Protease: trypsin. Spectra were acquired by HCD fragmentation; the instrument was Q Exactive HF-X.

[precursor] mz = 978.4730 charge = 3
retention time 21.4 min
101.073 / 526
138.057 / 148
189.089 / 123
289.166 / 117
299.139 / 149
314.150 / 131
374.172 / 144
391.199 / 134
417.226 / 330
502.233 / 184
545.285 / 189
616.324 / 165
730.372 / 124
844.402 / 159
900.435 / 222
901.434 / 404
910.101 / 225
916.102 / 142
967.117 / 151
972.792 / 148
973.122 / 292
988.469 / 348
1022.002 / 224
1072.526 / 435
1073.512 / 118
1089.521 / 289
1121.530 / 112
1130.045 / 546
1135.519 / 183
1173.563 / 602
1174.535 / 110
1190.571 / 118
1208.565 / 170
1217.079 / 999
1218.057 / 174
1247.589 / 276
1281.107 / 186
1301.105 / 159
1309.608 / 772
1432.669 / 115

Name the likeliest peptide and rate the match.
* TSQGQSSNTSRPAAQGQGTTSGNNAQGANR (90%)

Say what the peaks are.
Q immonium 101.073
y22++ 1072.526
y9 901.434
y10 988.469
y4 417.226
precursor-NH3+++ M+1 973.122
y11 1089.521
y13 1247.589
y21++ 1022.002
y19++ 900.435
y5 545.285
b5 502.233
y6 616.324
b3-H2O 299.139
precursor-NH3+++ 972.792
b4 374.172
int(QGQ) 314.150
y7 730.372
b2 189.089
y12 1190.571
y2 289.166
y15 1432.669